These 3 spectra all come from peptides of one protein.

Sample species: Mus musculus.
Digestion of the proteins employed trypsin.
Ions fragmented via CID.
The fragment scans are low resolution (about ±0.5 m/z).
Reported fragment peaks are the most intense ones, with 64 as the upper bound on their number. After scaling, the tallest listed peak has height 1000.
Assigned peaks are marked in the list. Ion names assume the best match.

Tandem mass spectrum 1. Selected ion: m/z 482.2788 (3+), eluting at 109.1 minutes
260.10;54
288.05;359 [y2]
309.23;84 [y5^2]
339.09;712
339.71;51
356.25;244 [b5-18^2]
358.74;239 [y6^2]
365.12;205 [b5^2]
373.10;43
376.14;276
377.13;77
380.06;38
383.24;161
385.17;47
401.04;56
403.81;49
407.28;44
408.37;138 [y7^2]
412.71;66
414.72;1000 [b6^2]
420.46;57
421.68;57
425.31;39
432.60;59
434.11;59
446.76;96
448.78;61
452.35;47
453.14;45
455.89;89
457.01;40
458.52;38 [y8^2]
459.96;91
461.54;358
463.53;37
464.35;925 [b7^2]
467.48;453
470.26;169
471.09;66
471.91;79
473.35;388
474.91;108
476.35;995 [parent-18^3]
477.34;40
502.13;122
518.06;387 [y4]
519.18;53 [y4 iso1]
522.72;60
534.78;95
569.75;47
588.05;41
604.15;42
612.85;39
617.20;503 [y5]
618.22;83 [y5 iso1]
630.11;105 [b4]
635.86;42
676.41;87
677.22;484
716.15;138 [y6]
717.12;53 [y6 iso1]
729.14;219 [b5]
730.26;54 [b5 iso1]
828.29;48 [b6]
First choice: [+229.1629]-DALTVVVDDLR [high]

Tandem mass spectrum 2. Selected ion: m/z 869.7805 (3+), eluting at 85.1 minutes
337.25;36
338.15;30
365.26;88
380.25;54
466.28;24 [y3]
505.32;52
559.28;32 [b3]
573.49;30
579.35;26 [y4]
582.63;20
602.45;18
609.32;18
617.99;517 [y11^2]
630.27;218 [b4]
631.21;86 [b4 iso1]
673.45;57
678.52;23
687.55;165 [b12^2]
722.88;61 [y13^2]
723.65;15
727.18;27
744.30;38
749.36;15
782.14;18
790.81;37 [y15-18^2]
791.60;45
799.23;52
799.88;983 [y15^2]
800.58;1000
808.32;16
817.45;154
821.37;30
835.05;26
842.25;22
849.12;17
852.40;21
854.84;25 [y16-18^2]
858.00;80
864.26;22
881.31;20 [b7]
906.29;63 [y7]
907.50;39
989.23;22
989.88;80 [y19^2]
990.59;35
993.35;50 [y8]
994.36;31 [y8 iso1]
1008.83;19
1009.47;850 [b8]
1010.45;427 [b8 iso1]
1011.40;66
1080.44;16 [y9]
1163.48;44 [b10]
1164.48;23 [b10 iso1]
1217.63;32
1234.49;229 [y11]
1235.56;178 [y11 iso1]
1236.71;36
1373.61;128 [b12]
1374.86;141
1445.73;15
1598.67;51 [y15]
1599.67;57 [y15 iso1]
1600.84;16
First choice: [+229.1629]-EAEAPPGQPGPLPGSSPTELQYR [high]

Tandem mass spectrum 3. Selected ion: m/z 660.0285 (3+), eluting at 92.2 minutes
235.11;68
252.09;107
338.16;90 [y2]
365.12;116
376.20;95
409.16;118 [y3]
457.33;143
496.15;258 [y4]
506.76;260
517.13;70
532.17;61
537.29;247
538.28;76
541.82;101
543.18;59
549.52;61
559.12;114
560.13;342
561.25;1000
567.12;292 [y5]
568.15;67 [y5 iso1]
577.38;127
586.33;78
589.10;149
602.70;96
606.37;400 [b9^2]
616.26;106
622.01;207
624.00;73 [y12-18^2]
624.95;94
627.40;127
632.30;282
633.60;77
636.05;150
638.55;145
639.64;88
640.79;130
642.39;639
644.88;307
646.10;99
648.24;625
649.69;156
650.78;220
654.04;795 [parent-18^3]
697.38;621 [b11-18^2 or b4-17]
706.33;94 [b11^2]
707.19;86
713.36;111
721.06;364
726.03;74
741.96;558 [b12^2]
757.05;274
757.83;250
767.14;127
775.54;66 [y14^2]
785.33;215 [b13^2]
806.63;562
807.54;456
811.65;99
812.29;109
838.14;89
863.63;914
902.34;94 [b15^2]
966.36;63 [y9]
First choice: [+229.1629]-QAWVQAVQASIASAYR [high]

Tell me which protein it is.
Arf-GAP with coiled-coil, ANK repeat and PH domain-containing protein (Acap3, Q6NXL5).

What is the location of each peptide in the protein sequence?
DALTVVVDDLR (306-316), QAWVQAVQASIASAYR (352-367), EAEAPPGQPGPLPGSSPTELQYR (797-819).

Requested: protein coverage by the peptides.
In residues: 50 of 833, or 6%.